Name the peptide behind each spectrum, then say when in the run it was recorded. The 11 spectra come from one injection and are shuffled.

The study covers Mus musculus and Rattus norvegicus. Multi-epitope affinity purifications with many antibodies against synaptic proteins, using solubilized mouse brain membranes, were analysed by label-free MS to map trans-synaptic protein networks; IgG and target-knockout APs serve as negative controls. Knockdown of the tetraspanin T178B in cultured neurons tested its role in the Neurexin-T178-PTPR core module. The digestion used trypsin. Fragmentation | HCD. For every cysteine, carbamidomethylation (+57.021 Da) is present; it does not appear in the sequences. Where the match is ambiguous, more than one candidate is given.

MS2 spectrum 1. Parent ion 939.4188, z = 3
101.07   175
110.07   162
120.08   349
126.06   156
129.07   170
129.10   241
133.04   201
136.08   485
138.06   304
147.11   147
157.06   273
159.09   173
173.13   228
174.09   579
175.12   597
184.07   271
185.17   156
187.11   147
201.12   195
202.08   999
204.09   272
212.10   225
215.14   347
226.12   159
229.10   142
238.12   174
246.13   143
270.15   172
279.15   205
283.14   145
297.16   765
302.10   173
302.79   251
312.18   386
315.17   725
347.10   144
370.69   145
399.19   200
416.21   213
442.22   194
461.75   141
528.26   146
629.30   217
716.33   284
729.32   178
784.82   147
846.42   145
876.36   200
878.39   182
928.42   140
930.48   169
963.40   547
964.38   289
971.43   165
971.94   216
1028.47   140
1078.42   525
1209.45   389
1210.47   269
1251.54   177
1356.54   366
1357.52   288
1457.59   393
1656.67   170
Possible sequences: {"NSITDACLSVVAQTFMDSCSTSEHR": "firm"}
Fragment assignments: y1 +R at 175.12 | y2 +H at 312.18 | y4 +SE at 528.26 | y5 +T at 629.30 | y6 +S at 716.33 | y7 +C at 876.36 | y8 +S at 963.40 | y9 +D at 1078.42 | y10 +M at 1209.45 | y11 +F at 1356.54 | y12 +T at 1457.59 | y14 +AQ at 1656.67 | y17++ +SVV at 971.43 | y22++ at 1251.54 | b2 +NS at 202.08 | b3 +I at 315.17 | b4 +T at 416.21 | y13-NH3++ at 784.82 | b2-H2O at 184.07 | b3-H2O at 297.16 | b4-NH3 at 399.19 | a2 at 174.09 | internal-SI-CO at 173.13 | internal-SV at 187.11 | internal-SI at 201.12 | internal-IT at 215.14 | internal-DAC at 347.10 | imm(Q) at 101.07 | imm(H) at 110.07 | imm(F) at 120.08 | imm(C(cam)) at 133.04 | y17++ iso1 at 971.94
RT: 69.3 min

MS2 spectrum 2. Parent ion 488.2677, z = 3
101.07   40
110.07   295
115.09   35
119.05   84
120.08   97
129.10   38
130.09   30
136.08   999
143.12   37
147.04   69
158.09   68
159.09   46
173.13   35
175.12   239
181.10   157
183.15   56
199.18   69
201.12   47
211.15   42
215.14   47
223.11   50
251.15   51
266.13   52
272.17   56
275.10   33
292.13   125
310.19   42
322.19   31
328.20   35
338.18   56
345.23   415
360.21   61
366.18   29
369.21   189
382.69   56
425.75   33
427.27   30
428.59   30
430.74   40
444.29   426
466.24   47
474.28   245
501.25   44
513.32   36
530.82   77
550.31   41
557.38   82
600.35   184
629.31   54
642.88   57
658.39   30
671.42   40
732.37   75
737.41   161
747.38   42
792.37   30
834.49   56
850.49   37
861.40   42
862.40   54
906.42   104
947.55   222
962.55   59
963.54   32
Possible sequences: {"YSLHQYNIVGLR": "firm"}
Fragment assignments: y1 +R at 175.12 | y3 +GL at 345.23 | y4 +V at 444.29 | y5 +I at 557.38 | y6 +N at 671.42 | y7 +Y at 834.49 | y8 +Q at 962.55 | y9++ +H at 550.31 | b4 at 501.25 | b5 +Q at 629.31 | b6 +Y at 792.37 | b7 +N at 906.42 | y1-NH3 at 158.09 | y3-NH3 at 328.20 | y4-NH3 at 427.27 | a2 at 223.11 | internal-SL-CO at 173.13 | internal-SL at 201.12 | internal-LH at 251.15 | internal-HQ at 266.13 | internal-SLH at 338.18 | internal-SLHQ at 466.24 | imm(Q) at 101.07 | imm(H) at 110.07 | imm(Y) at 136.08
Apparently also in the isolation window: YQILPLHSQIPR (3+), giving y2 at 272.17 | b2 at 292.13 | y4 at 513.32 | y5 at 600.35 | y6 at 737.41 | y8 at 947.55
RT: 49.5 min

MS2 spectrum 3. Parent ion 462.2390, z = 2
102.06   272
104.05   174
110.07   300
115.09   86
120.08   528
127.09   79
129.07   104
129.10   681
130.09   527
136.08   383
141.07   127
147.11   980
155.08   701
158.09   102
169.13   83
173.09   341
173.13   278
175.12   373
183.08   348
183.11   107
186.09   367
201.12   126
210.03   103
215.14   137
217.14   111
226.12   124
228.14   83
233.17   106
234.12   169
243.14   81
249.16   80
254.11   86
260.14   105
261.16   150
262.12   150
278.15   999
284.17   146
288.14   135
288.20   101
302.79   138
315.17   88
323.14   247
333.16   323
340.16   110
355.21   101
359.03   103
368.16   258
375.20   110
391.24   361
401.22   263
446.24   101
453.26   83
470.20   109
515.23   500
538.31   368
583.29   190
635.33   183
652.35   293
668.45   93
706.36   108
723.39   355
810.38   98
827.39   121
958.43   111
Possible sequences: {"EAANFIMK": "firm"}
Fragment assignments: y1 +K at 147.11 | y2 +M at 278.15 | y3 +I at 391.24 | y4 +F at 538.31 | y5 +N at 652.35 | y6 +A at 723.39 | y1-H2O at 129.10 | y1-NH3 at 130.09 | y2-H2O at 260.14 | y5-NH3 at 635.33 | y6-NH3 at 706.36 | b2-H2O at 183.08 | b3-H2O at 254.11 | b4-H2O at 368.16 | b5-H2O at 515.23 | a1 at 102.06 | a2 at 173.09 | internal-AN-CO at 158.09 | internal-AN at 186.09 | internal-FI-CO at 233.17 | internal-NF-CO at 234.12 | internal-FI at 261.16 | internal-NF at 262.12 | internal-ANF at 333.16 | internal-NFI at 375.20 | internal-ANFI at 446.24 | imm(M) at 104.05 | imm(F) at 120.08
RT: 39.8 min

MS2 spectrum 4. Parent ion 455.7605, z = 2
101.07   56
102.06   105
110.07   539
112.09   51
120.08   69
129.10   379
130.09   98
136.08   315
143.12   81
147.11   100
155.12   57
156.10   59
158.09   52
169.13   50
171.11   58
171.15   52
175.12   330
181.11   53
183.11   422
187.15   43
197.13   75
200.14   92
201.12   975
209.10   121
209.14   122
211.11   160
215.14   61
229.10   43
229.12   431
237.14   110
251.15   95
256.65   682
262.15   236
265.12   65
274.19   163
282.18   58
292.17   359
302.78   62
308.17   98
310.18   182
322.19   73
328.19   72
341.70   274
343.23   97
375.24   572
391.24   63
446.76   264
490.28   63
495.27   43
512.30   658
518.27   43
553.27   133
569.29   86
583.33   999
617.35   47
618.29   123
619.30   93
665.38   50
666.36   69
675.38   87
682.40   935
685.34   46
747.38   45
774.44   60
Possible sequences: {"EVVAHLSR": "firm"}
Fragment assignments: y1 +R at 175.12 | y2 +S at 262.15 | y3 +L at 375.24 | y4 +H at 512.30 | y4++ at 256.65 | y5 +A at 583.33 | y5++ at 292.17 | y6 +V at 682.40 | y6++ at 341.70 | y7++ +V at 391.24 | b2 +EV at 229.12 | b3 +V at 328.19 | y1-NH3 at 158.09 | y4-NH3 at 495.27 | y6-NH3 at 665.38 | b2-H2O at 211.11 | b3-H2O at 310.18 | b5-H2O at 518.27 | a1 at 102.06 | a2 at 201.12 | precursor-H2O++ at 446.76 | internal-VA-CO at 143.12 | internal-VA at 171.11 | internal-AH-CO at 181.11 | internal-AH at 209.10 | internal-HL at 251.15 | internal-VAH at 308.17 | internal-AHL at 322.19 | imm(H) at 110.07 | imm(R-NH3) at 112.09
RT: 23.4 min

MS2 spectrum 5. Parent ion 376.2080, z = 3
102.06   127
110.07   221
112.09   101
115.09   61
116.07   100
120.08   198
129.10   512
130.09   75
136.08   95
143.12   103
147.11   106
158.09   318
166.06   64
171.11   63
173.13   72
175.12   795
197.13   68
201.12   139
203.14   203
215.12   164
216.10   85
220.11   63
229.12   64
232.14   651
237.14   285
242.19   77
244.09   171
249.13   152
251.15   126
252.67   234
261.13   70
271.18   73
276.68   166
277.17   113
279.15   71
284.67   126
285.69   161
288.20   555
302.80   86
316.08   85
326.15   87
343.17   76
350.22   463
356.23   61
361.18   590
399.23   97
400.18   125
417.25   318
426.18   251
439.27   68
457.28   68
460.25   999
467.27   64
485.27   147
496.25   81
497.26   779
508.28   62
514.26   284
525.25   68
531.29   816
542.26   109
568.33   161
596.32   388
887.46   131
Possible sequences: {"VHLM[Oxidation]VAVEGR": "firm"}
Fragment assignments: y1 +R at 175.12 | y2 +G at 232.14 | y3 +E at 361.18 | y4 +V at 460.25 | y5 +A at 531.29 | b2 +VH at 237.14 | b3 +L at 350.22 | b4 +M[Oxidation] at 497.26 | b4++ at 249.13 | b5 +V at 596.32 | y1-NH3 at 158.09 | y2-NH3 at 215.12 | y3-H2O at 343.17 | a5 at 568.33 | internal-VA-CO at 143.12 | internal-VA at 171.11 | internal-VE-CO at 201.12 | internal-VE at 229.12 | internal-HL at 251.15 | internal-LM[Oxidation] at 261.13 | imm(E) at 102.06 | imm(H) at 110.07 | imm(R-NH3) at 112.09
Apparently also in the isolation window: LKNELNELR (3+), giving b2 at 242.19 | y2 at 288.20 | b3 at 356.23 | y3 at 417.25 | b4 at 485.27 | y7 at 887.46
RT: 33.0 min

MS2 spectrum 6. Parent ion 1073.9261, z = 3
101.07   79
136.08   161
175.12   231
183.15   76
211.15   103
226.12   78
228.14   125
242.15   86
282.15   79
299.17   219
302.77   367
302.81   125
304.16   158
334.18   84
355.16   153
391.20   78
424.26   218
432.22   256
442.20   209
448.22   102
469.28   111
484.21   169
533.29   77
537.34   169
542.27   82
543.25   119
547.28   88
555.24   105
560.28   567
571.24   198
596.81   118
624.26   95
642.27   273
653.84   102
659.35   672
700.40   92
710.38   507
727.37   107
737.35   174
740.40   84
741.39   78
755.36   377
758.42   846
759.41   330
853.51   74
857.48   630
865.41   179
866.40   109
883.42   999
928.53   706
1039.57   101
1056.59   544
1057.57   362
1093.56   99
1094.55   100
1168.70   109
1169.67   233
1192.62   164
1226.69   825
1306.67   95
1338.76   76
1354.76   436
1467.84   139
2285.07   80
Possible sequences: {"SPQEEALQPLVNLYGLLQGLQAVVVQQER": "firm"}
Fragment assignments: y1 +R at 175.12 | y2 +E at 304.16 | y3 +Q at 432.22 | y4 +Q at 560.28 | y5 +V at 659.35 | y6 +V at 758.42 | y7 +V at 857.48 | y8 +A at 928.53 | y9 +Q at 1056.59 | y10 +L at 1169.67 | y11 +G at 1226.69 | y12 +Q at 1354.76 | y13 +L at 1467.84 | b4 at 442.20 | b5 +E at 571.24 | b6 +A at 642.27 | b7 +L at 755.36 | b8 +Q at 883.42 | b10 +PL at 1093.56 | b11 +V at 1192.62 | b12 +N at 1306.67 | y4-H2O at 542.27 | y4-NH3 at 543.25 | y6-H2O at 740.40 | y6-NH3 at 741.39 | y9-NH3 at 1039.57 | b6-H2O at 624.26 | b7-H2O at 737.35 | b8-H2O at 865.41 | b8-NH3 at 866.40 | a7 at 727.37 | internal-PL-CO at 183.15 | internal-PL at 211.15 | internal-PQ at 226.12 | internal-NL at 228.14 | internal-LQ at 242.15 | internal-LQG at 299.17 | internal-LYG at 334.18 | internal-PQE at 355.16 | internal-NLY at 391.20 | internal-PLVN at 424.26 | internal-NLYG at 448.22 | internal-PQEE at 484.21 | internal-PLVNL at 537.34 | internal-PQEEA at 555.24 | imm(Q) at 101.07 | imm(Y) at 136.08
RT: 82.2 min

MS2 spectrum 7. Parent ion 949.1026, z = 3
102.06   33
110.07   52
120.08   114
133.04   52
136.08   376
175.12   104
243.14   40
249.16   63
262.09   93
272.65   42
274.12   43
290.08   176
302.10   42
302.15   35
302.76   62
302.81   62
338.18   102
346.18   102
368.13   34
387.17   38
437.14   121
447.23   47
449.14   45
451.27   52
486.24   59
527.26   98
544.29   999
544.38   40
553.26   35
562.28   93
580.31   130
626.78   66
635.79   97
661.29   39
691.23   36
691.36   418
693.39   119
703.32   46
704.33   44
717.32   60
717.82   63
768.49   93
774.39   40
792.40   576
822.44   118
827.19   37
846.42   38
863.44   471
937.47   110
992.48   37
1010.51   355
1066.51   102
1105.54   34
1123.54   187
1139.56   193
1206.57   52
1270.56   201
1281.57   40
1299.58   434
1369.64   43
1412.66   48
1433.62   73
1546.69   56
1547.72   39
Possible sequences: {"LSHLELEDEGM[Oxidation]YICEFATFPTGNR": "firm"}
Fragment assignments: y1 +R at 175.12 | y3 +GN at 346.18 | y4 +T at 447.23 | y5 +P at 544.29 | y5++ at 272.65 | y6 +F at 691.36 | y7 +T at 792.40 | y8 +A at 863.44 | y9 +F at 1010.51 | y10 +E at 1139.56 | y11 +C at 1299.58 | y12 +I at 1412.66 | b3 +LSH at 338.18 | b4 +L at 451.27 | b5 +E at 580.31 | b6 +L at 693.39 | b7 +E at 822.44 | b8 +D at 937.47 | b9 +E at 1066.51 | b10 +G at 1123.54 | b10++ at 562.28 | b11 +M[Oxidation] at 1270.56 | b11++ at 635.79 | b12 +Y at 1433.62 | b12++ at 717.32 | y5-NH3 at 527.26 | y7-H2O at 774.39 | y8-NH3 at 846.42 | y9-H2O at 992.48 | y11-H2O at 1281.57 | b10-H2O++ at 553.26 | b11-CH4SO at 1206.57 | b11-H2O++ at 626.78 | b12-CH4SO at 1369.64 | internal-LE at 243.14 | internal-CE-CO at 262.09 | internal-IC at 274.12 | internal-CE at 290.08 | internal-DEG at 302.10 | internal-GM[Oxidation]Y at 368.13 | internal-DEGM[Oxidation] at 449.14 | imm(E) at 102.06 | imm(H) at 110.07 | imm(F) at 120.08 | imm(C(cam)) at 133.04 | imm(Y) at 136.08 | b12++ iso1 at 717.82
RT: 68.1 min

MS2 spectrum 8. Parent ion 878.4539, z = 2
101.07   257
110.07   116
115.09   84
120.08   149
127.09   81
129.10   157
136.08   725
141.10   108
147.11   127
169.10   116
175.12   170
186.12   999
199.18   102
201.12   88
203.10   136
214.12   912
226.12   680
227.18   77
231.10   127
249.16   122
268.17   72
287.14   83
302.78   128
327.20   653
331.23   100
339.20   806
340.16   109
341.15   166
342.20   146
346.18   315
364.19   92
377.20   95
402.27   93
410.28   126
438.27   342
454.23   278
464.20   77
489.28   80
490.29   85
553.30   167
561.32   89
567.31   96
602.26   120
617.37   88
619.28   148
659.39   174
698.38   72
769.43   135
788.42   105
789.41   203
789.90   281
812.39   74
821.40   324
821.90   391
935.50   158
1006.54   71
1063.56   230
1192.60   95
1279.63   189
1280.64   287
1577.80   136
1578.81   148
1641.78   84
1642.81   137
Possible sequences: {"LSYISEGAFEGLSNLR": "firm"}
Fragment assignments: y1 +R at 175.12 | y4 +SNL at 489.28 | y6 +GL at 659.39 | y7 +E at 788.42 | y8 +F at 935.50 | y9 +A at 1006.54 | y10 +G at 1063.56 | y11 +E at 1192.60 | y12 +S at 1279.63 | y15 +SYI at 1642.81 | y15++ at 821.90 | b2 +LS at 201.12 | b3 +Y at 364.19 | b8 at 821.40 | b3-H2O at 346.18 | imm(F) at 120.08 | imm(Y) at 136.08 | y12 iso1 at 1280.64
Apparently also in the isolation window: NVLLDPQLVPGGGASEM[Oxidation]AVAHALTEK (3+), giving y1 at 147.11 | b2 at 214.12 | b3 at 327.20 | y3 at 377.20 | y4 at 490.29 | y5 at 561.32 | y6 at 698.38
RT: 66.6 min

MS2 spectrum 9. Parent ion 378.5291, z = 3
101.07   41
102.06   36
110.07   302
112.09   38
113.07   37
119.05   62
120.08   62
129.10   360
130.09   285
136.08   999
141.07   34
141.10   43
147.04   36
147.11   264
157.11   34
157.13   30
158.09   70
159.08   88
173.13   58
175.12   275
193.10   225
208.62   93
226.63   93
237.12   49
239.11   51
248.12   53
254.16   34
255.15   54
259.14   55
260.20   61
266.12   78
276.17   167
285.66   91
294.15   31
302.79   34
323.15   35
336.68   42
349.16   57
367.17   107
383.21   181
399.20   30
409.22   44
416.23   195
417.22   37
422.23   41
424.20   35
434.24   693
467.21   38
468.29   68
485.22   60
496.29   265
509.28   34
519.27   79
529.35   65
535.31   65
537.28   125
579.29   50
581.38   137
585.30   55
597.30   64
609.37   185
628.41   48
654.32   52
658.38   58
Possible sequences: {"GAHTIGYGTTR": "firm"}
Fragment assignments: y1 +R at 175.12 | y2 +T at 276.17 | y4 +GT at 434.24 | y5 +Y at 597.30 | y6 +G at 654.32 | b3 +GAH at 266.12 | b4 +T at 367.17 | b6 +IG at 537.28 | y1-H2O at 157.11 | y1-NH3 at 158.09 | y2-NH3 at 259.14 | y4-H2O at 416.23 | y4-H2O++ at 208.62 | y5-H2O at 579.29 | b3-H2O at 248.12 | b4-H2O at 349.16 | b6-H2O at 519.27 | a2 at 101.07 | a6 at 509.28 | internal-GT-H2O at 141.07 | internal-GT at 159.08 | internal-HT at 239.11 | internal-HTIG at 409.22 | imm(H) at 110.07 | imm(R-NH3) at 112.09 | imm(Y) at 136.08
RT: 22.3 min

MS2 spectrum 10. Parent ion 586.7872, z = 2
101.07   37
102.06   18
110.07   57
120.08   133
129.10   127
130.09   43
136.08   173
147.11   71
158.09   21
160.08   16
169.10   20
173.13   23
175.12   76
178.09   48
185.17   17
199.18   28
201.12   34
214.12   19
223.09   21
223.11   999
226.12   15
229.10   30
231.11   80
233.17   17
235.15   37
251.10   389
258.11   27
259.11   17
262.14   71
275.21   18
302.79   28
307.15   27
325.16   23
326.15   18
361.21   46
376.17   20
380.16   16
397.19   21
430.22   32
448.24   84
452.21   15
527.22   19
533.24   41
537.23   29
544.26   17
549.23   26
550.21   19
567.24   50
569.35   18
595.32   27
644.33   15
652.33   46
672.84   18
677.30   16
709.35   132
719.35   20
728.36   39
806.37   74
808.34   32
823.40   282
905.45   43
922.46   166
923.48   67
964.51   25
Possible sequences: {"SYVNGGFSVDK": "firm"}
Fragment assignments: y1 +K at 147.11 | y2 +D at 262.14 | y3 +V at 361.21 | y4 +S at 448.24 | y6 +GF at 652.33 | y7 +G at 709.35 | y8 +N at 823.40 | y9 +V at 922.46 | b2 +SY at 251.10 | y1-H2O at 129.10 | y1-NH3 at 130.09 | y8-NH3 at 806.37 | y9-NH3 at 905.45 | a2 at 223.11 | internal-VN at 214.12 | internal-NGG at 229.10 | internal-NGGF at 376.17 | imm(F) at 120.08 | imm(Y) at 136.08
RT: 39.4 min

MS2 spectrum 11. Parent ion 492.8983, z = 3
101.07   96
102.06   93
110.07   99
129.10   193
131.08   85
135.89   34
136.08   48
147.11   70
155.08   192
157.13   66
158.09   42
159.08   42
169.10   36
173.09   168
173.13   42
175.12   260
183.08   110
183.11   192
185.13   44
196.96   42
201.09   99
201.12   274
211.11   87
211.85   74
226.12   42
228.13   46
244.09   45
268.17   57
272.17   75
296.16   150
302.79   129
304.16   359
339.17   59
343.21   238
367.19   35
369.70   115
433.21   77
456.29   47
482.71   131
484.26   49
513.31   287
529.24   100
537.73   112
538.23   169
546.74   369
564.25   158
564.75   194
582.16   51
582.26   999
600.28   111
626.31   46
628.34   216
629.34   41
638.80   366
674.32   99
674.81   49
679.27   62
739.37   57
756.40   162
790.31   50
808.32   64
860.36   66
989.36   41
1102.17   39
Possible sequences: {"EALAQREDMEER": "firm"}
Fragment assignments: y1 +R at 175.12 | y2 +E at 304.16 | y3 +E at 433.21 | y4 +M at 564.25 | y5 +D at 679.27 | y6 +E at 808.32 | y7++ +R at 482.71 | y8++ +Q at 546.74 | y9++ +A at 582.26 | y10++ +L at 638.80 | y11++ +A at 674.32 | b2 +EA at 201.09 | y1-NH3 at 158.09 | y6-H2O at 790.31 | y8-H2O++ at 537.73 | y8-NH3++ at 538.23 | b2-H2O at 183.08 | b3-H2O at 296.16 | a1 at 102.06 | a2 at 173.09 | internal-AL-CO at 157.13 | internal-AL at 185.13 | internal-QRED at 529.24 | imm(Q) at 101.07
RT: 26.0 min